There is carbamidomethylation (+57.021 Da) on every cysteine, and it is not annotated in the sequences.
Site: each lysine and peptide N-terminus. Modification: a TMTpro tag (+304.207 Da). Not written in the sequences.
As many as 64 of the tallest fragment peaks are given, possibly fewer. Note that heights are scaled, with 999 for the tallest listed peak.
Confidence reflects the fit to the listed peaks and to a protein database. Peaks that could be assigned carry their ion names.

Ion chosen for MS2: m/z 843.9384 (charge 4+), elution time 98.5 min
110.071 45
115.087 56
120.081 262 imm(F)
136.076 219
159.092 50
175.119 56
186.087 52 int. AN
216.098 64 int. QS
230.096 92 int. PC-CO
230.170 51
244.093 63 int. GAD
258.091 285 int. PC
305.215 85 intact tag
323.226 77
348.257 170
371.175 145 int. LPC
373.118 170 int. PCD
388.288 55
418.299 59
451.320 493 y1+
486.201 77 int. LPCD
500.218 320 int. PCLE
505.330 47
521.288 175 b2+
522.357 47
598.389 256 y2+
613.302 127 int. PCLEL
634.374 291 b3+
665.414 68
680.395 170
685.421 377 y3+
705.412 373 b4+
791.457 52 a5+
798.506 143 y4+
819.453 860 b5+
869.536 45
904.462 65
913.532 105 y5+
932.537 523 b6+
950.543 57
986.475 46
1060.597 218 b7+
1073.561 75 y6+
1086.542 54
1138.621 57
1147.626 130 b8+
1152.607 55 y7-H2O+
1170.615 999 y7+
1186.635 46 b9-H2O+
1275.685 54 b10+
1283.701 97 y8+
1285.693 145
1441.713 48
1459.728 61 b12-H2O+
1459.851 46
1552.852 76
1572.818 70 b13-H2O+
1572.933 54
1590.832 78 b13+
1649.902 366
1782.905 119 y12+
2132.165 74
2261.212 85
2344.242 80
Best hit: SEIANIQSGADSLPCLELPCDLSFK (99%)
Elemental formula: C134[13C]14H240N32[15N]4O48S2
Error: +0.2 ppm
Bond coverage: 17 of 24
From protein: Reticulon-4 (Rtn4, Q9JK11)
Protein positions: 871-895
Taxon: Rattus norvegicus
Order not shown by the fragments: S1-E2, G9-A10, D11-L13, P14-E17

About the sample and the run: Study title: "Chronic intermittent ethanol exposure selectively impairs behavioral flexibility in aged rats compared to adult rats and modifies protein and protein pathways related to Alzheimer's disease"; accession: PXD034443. The sample was prepared from Rattus norvegicus. Conditions of this sample: material: hippocampus; time: aged (70 weeks old at start); tmt mix: ethanol gavage and water gavage rats; fraction: 1. Cleaved with trypsin. Data acquired on Q Exactive HF.